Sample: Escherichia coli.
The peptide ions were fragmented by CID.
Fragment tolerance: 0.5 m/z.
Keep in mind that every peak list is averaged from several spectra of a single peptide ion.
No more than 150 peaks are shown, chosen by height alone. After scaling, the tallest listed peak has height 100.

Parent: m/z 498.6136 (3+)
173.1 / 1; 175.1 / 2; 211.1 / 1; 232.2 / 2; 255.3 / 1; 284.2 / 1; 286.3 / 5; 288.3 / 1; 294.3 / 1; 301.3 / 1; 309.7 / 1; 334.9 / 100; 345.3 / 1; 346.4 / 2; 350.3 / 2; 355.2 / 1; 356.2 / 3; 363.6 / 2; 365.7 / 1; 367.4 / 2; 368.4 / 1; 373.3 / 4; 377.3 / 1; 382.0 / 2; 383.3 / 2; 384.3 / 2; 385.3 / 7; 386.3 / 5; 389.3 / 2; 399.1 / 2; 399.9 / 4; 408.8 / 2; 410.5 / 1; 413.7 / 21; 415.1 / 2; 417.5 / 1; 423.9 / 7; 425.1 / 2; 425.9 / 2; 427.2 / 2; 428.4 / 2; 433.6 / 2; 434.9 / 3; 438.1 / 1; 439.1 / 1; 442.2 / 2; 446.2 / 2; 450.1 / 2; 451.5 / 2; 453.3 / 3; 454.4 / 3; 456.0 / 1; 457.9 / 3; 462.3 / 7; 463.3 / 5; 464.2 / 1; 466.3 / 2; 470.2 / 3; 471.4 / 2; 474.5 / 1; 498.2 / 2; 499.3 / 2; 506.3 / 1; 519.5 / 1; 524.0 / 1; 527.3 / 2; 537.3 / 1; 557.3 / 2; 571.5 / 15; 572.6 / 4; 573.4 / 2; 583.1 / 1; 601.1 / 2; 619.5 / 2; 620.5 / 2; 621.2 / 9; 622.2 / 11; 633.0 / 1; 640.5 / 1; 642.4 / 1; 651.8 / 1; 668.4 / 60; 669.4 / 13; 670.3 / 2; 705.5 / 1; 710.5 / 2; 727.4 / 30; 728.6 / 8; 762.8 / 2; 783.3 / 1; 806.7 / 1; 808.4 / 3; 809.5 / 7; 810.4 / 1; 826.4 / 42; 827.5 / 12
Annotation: y5 2+ (334.9); b7 2+ (413.7); b3 (428.4); b8 2+ (462.3); b4 (557.3); y4 (571.5); y4 isotope (572.6); y5 (668.4); y5 isotope (669.4); b6 (727.4); b6 isotope (728.6); b7-H2O (808.4); b7 (826.4); b7 isotope (827.5)
Plausible peptides:
- IWQELGVPPWLR 0.99
Modifications: none; Chemical formula: C73H108N18O16; Calculated monoisotopic mass: 1492.8191 Da; Intensity explained: 64%; Bonds covered: 5 of 11; Protein: tRNA(Ile)-lysidine synthase (tilS, P52097); Location: 380-391; Protein's organism: Escherichia coli